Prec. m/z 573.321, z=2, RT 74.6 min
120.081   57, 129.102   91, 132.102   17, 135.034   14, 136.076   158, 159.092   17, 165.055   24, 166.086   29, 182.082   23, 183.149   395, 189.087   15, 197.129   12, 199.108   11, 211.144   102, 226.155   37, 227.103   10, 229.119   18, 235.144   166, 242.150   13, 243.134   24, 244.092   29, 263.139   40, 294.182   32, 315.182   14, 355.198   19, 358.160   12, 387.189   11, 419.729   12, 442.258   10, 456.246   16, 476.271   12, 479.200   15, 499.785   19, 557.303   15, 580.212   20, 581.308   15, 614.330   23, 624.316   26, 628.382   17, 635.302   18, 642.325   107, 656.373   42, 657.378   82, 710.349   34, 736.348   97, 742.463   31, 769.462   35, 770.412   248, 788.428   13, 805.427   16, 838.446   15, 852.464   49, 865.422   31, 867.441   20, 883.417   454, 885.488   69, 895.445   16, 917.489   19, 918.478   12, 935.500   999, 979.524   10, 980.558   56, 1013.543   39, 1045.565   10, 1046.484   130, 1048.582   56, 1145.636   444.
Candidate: PLPKETWKF
Probability correct: 0.99
Modified residues: none
Explained intensity: 54%
Cleavages seen: 7 of 8
From protein: Acyloxyacyl hydrolase (AOAH, P28039)
Species: Homo sapiens
Annotation: 120.081 F immonium, 159.092 W immonium, 166.086 y1, 183.149 a2, 211.144 b2, 226.155 int. PK, 294.182 y2, 315.182 int. WK, 355.198 int. PKE, 419.729 y6++, 456.246 int. PKET, 581.308 y4, 642.325 int. PKETW, 710.349 y5, 838.446 y6, 852.464 b7, 917.489 y7-H2O, 918.478 y7-NH3, 935.500 y7, 980.558 b8, 1048.582 y8, 1145.636 p
Likely also present: VYFTRPMTM, 2+, precursor 573.28. Ions: 263.139 b2, 479.200 y4, 635.302 y5, 736.348 y6, 883.417 y7, 895.445 b7, 1046.484 y8

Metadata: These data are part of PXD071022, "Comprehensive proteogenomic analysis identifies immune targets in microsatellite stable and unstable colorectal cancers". Sample organism: Homo sapiens. Conditions of this sample: material: primary tumor tissue (large intestine); clinical group: colorectal adenocarcinoma; extract: HLA class I peptides (W6/32 immunoprecipitation). No protease step here; the peptides were measured undigested. Spectrometer: Orbitrap Ascend.